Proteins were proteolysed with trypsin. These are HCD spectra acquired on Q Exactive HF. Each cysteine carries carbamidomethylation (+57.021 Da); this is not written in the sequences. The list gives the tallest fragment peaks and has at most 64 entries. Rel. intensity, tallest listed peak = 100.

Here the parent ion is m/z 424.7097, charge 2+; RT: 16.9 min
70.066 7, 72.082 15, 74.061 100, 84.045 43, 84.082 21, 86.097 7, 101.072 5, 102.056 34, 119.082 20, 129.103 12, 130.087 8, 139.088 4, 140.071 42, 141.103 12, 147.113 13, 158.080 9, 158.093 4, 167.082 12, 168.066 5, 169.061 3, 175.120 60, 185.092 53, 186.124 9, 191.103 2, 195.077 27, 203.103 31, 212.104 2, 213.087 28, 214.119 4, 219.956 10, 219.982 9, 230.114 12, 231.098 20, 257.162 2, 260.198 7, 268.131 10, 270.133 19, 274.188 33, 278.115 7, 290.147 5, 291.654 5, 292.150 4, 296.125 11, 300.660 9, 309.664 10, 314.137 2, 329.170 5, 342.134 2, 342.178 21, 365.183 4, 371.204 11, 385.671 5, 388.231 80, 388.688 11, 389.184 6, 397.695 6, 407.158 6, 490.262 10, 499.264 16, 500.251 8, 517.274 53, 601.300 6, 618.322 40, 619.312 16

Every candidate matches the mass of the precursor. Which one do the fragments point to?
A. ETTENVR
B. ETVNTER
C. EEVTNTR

ETTENVR, candidate A. Tally of matched b and y ions: 7 for A, 4 for B and 1 for C.

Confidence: confident
Peak annotations:
mz,ion
175.120,y1
274.188,y2
388.231,y3
517.274,y4
618.322,y5
309.664,y5++
231.098,b2
158.093,y1-NH3
257.162,y2-NH3
371.204,y3-NH3
499.264,y4-H2O
500.251,y4-NH3
601.300,y5-NH3
300.660,y5-H2O++
213.087,b2-H2O
314.137,b3-H2O
102.056,a1
203.103,a2
186.124,int NV-CO
214.119,int NV
72.082,imm. V
74.061,imm. T
84.045,imm. E-H2O